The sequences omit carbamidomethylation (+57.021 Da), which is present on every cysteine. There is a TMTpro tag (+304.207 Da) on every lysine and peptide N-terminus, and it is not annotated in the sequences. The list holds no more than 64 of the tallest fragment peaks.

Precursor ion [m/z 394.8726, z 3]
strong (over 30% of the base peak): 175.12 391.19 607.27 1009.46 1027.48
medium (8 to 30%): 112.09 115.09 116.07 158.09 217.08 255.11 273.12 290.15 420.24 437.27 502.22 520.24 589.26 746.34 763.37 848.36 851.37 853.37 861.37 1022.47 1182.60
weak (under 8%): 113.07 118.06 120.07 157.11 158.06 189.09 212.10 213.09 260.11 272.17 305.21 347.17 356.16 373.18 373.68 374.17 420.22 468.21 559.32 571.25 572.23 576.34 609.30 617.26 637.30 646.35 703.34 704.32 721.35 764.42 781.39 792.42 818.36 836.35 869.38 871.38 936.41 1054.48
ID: DRSETDR
Posterior probability: 0.99
PTMs: only the fixed ones
Molecular formula: C40[13C]7H80N14[15N]2O19
Theoretical neutral mass: 1181.5961 Da
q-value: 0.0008
From protein: Probable ATP-dependent RNA helicase DDX17 (Ddx17, Q501J6)
Protein's organism: Mus musculus
Observed mass: 1181.596 Da
Order taken from the database: none
Ion assignments: 175.12: y1 +R, 290.15: y2 +D, 391.19: y3 +T, 520.24: y4 +E, 607.27: y5 +S, 763.37: y6 +R, 420.24: b1 +D, 576.34: b2 +R, 792.42: b4 +SE, 157.11: y1-18, 158.09: y1-17, 273.12: y2-17, 373.18: y3-18, 374.17: y3-17, 502.22: y4-18, 589.26: y5-18, 746.34: y6-17, 373.68: y6-17^2, 559.32: b2-17, 646.35: b3-17, 764.42: a4, 1182.60: precursor, 189.09: int(SE-28), 217.08: int(SE), 112.09: R-17 immonium, 305.21: tag ion

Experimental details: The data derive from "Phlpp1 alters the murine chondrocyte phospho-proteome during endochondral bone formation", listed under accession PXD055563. The specimen is from Mus musculus. Conditions of this sample: material: chondrocytes; extract: total protein (unenriched); fraction: 05. The digestion used trypsin. Spectrometer: Orbitrap Fusion Lumos.